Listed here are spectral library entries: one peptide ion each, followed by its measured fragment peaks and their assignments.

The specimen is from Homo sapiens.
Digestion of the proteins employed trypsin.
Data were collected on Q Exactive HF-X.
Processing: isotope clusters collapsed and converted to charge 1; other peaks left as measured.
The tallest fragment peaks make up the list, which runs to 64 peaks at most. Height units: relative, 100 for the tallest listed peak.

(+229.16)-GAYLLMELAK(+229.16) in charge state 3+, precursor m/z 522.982
(102.0548, 8.3) immonium E,
(104.0527, 29.8) immonium M,
(110.0712, 12.0),
(112.0755, 2.5),
(114.0913, 1.5),
(120.0807, 5.7),
(136.0756, 4.9) immonium Y,
(138.0914, 1.9),
(157.1337, 1.7),
(159.0917, 1.7),
(169.1333, 2.6),
(175.1187, 2.4),
(175.1562, 1.9),
(184.0967, 2.2),
(188.0739, 2.4),
(197.1281, 3.0),
(212.1029, 1.9),
(213.7576, 15.6),
(215.1390, 2.5),
(217.1369, 4.8),
(230.1700, 36.8) tag ion,
(233.0954, 6.0) int. ME-CO,
(243.0791, 1.6) int. ME-H2O,
(244.0640, 1.9),
(248.1807, 2.9),
(249.1597, 5.6),
(257.1707, 4.7),
(261.0903, 12.5) int. ME,
(287.1915, 1.6) b1,
(315.2593, 2.7),
(325.1873, 1.8),
(330.2337, 1.8) a2,
(331.2534, 1.5),
(343.2540, 7.9),
(358.2281, 14.1) b2,
(376.2754, 57.9) y1,
(386.2595, 1.4),
(395.2444, 3.9),
(410.1717, 5.2),
(447.3128, 75.1) y2,
(459.3128, 10.3),
(489.3600, 1.5),
(493.2973, 11.0) a3,
(513.3337, 8.8),
(521.2920, 62.1) b3,
(554.3495, 12.9),
(560.3971, 32.9) y3,
(605.3818, 1.6),
(606.3818, 16.7) a4,
(634.3765, 100.0) b4,
(639.4366, 4.4),
(667.4331, 7.4),
(671.4285, 3.8) y4-H2O,
(689.4395, 19.7) y4,
(702.4042, 2.7),
(719.4639, 5.2) a5,
(747.4608, 68.9) b5,
(780.5193, 2.6),
(789.4812, 4.3),
(820.4803, 2.9) y5,
(821.4818, 4.4),
(878.5000, 5.9) b6,
(879.5052, 7.6),
(1007.5408, 8.7) b7
Reliability: 99%

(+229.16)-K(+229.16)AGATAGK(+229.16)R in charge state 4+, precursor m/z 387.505
(110.0712, 10.6),
(112.0868, 3.2) immonium R-NH3,
(115.0864, 1.8),
(116.0705, 2.7),
(136.0756, 6.3),
(156.0767, 9.6),
(158.0923, 3.1) y1-NH3,
(175.0153, 1.9),
(175.1188, 16.6) y1,
(211.1075, 2.1),
(229.1665, 2.1),
(230.1699, 25.8) tag ion,
(258.1447, 2.7),
(288.2028, 11.1),
(331.1302, 9.0),
(376.2754, 4.5),
(432.3119, 1.8),
(450.7582, 2.9),
(457.9532, 2.1),
(513.3351, 4.9),
(529.3658, 2.5),
(559.4325, 6.4) a1,
(572.3717, 4.7) y3-NH3,
(587.3347, 2.4),
(587.4272, 3.2) b1,
(613.3137, 2.9),
(630.4702, 1.7) a2,
(643.4080, 2.3) y4-NH3,
(658.4645, 1.8) b2,
(660.4348, 2.0) y4,
(715.4856, 8.2) b3,
(758.5280, 7.3) a4,
(786.5228, 10.3) b4,
(829.5636, 2.5),
(843.5446, 2.1),
(859.5754, 3.9) a5,
(869.5599, 4.6) b5-H2O,
(887.5709, 8.9) b5,
(889.5409, 4.0) y7,
(958.6106, 2.3) b6,
(960.5771, 9.0) y8,
(978.6282, 2.3),
(1015.6297, 1.7) b7,
(1032.6544, 3.0),
(1081.6504, 2.0),
(1162.7168, 5.8),
(1189.7700, 1.8),
(1213.7167, 3.2),
(1219.7368, 4.6),
(1230.7440, 15.6),
(1236.7675, 19.6),
(1238.7614, 8.1),
(1265.7605, 4.9),
(1317.8359, 9.5),
(1344.8965, 5.2) a8,
(1347.8499, 4.6),
(1372.8794, 4.4) b8,
(1374.8561, 6.1),
(1391.8795, 100.0),
(1417.8716, 2.9),
(1420.8776, 2.2),
(1450.9042, 4.0),
(1502.9731, 2.8),
(1546.9979, 65.1) precursor
Reliability: 99%

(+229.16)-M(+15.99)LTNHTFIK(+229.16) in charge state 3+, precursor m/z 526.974
(110.0712, 55.8) immonium H,
(120.0807, 2.8) immonium F,
(136.0757, 34.0),
(157.1336, 32.9),
(159.0764, 4.1),
(185.1285, 39.6),
(205.0971, 2.7),
(214.0267, 4.6),
(215.1391, 2.7),
(221.1285, 4.4),
(223.1077, 50.4),
(230.1701, 33.1) tag ion,
(243.1341, 2.9),
(249.1598, 9.9),
(251.1028, 20.7),
(254.1500, 19.5),
(272.1605, 17.0),
(277.1545, 4.1),
(304.1292, 9.6),
(322.1395, 4.6),
(346.1758, 3.3),
(364.1863, 3.5),
(375.7267, 2.9),
(376.2756, 80.7) y1,
(377.2054, 2.4) b1,
(407.2274, 7.6),
(407.7273, 9.8),
(417.2130, 3.5),
(417.2455, 2.4),
(421.7229, 3.4) b5++,
(426.2910, 3.5) b2-CH4SO,
(431.2432, 4.7),
(440.2480, 3.5),
(487.3079, 12.3),
(489.3599, 23.0) y2,
(493.9624, 6.9),
(505.3187, 100.0),
(544.3657, 3.0),
(591.3384, 2.4) b3,
(600.3909, 2.8),
(613.3868, 3.8),
(618.4030, 76.3),
(636.4285, 26.2) y3,
(641.3827, 24.2) b4-CH4SO,
(705.3813, 13.0) b4,
(733.4198, 9.0),
(737.4765, 12.9) y4,
(761.4133, 5.2),
(777.4316, 11.6),
(781.4662, 18.9),
(797.4172, 5.6),
(834.4625, 4.9),
(844.4504, 3.0),
(850.4893, 2.7),
(856.5237, 5.7) y5-H2O,
(862.4599, 3.8),
(868.4982, 27.2),
(925.4734, 4.0) b6-H2O,
(936.5132, 3.2),
(939.5358, 5.5),
(963.5261, 4.7),
(980.5513, 4.1),
(987.5855, 6.9),
(1052.6667, 11.4)
Reliability: 99%

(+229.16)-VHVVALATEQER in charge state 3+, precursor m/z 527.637
(101.0708, 4.0) immonium Q,
(102.0549, 7.3) immonium E,
(110.0713, 93.9) immonium H,
(120.0807, 4.3),
(136.0618, 5.4),
(136.0757, 6.6),
(152.0568, 5.3),
(157.1334, 7.0),
(158.0925, 7.4) y1-NH3,
(159.0917, 12.4),
(169.0973, 8.0),
(175.1190, 26.4) y1,
(219.6551, 12.4),
(223.1552, 5.5),
(225.0983, 10.9),
(230.1702, 64.8) tag ion,
(233.6524, 23.8) b2++,
(248.1806, 11.7),
(258.1085, 6.1),
(269.1886, 10.2),
(329.2384, 21.7) b1,
(369.7084, 5.7),
(370.2099, 7.2),
(376.2757, 27.7),
(390.2017, 4.6),
(415.2523, 12.1),
(430.2870, 4.2),
(431.2166, 4.0),
(432.2200, 9.7) y3,
(438.3033, 6.9) a2,
(457.2977, 11.5),
(467.3010, 14.2),
(473.3286, 13.8),
(489.3600, 5.5),
(500.3400, 4.7),
(518.2599, 4.8),
(542.3867, 4.1),
(543.3702, 4.7),
(561.2631, 7.0) y4,
(565.3665, 66.8) b3,
(570.3821, 7.8),
(576.7988, 10.1),
(636.4395, 19.6) a4,
(647.3020, 6.9),
(662.3105, 20.4) y5,
(664.4344, 33.4) b4,
(733.3479, 35.0) y6,
(735.4716, 26.6) b5,
(776.3455, 6.6),
(832.5482, 12.9),
(846.4315, 16.2) y7,
(917.4703, 29.0) y8,
(920.5516, 14.2),
(931.5879, 100.0),
(962.4451, 8.5),
(1016.5366, 8.2) y9,
(1017.6043, 40.6),
(1063.6161, 4.5),
(1092.6139, 9.7),
(1099.5046, 6.8),
(1154.6616, 8.1),
(1267.7100, 10.7),
(1424.8420, 65.3),
(1580.9666, 67.4)
Reliability: 99%